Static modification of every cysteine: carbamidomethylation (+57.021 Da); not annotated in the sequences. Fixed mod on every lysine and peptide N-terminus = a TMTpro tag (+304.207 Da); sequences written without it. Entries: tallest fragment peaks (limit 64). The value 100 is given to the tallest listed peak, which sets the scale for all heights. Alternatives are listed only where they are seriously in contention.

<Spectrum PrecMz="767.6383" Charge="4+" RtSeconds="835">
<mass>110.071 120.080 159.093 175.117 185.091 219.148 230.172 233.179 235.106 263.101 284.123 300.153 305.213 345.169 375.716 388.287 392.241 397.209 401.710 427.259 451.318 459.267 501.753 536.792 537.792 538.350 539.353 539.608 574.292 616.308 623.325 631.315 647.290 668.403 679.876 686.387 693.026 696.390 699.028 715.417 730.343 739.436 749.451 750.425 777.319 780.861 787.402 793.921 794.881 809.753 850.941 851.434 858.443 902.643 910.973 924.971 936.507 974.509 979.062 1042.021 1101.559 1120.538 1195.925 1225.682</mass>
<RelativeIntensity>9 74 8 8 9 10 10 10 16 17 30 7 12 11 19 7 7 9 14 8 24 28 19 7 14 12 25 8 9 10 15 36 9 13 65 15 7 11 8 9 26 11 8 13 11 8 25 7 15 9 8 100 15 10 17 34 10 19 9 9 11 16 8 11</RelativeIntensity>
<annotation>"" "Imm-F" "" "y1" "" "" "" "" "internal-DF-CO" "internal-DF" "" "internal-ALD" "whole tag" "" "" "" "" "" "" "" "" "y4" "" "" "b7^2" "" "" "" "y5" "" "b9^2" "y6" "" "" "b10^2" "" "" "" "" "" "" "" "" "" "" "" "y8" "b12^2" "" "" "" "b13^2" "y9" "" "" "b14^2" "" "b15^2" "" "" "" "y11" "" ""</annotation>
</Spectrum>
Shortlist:
- AQALDRDGNLVEDFVFDAGVGDIGNR - high
Modifications: only the fixed ones; Elemental formula: C126[13C]7H208N36[15N]2O45; Theoretical neutral mass: 3066.5331 Da; Matched intensity: 49%; Backbone bonds with an ion: 13 of 25; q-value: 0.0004; From protein: L-2-hydroxyglutarate dehydrogenase, mitochondrial (L2HGDH, Q9H9P8); Protein positions: 406-431; Residues the ladder does not order: A1-D7, G8-N9, V11-E12, F16-D17, G19-V20, I23-N25

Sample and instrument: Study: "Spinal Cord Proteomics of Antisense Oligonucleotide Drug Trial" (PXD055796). Organism of origin: Homo sapiens. Experimental condition: run type: fraction series; material: spinal cord tissue; extract: high-pH reversed-phase peptide fraction; fraction: 57. Proteins were cut into peptides with trypsin. How were the spectra acquired? On Orbitrap Astral, using HCD.